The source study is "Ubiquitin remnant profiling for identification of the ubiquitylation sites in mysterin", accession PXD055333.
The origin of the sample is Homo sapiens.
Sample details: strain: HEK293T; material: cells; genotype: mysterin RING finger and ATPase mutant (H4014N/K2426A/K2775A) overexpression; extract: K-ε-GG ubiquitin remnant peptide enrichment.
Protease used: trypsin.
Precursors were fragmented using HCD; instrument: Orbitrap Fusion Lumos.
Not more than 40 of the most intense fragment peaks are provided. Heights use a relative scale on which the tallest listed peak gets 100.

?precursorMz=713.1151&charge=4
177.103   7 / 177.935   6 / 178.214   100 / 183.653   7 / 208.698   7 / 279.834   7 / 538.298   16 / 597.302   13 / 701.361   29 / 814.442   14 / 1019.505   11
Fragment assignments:
| m/z | ion |
|---|---|
| 538.298 | y4 |
| 701.361 | y5 +Y |
| 814.442 | y6 +L |
Assignment: ELHNQLFEHQK(+114.04)EGIAFLYSLYR
Match probability: 60%
Measured neutral mass: 2848.431 Da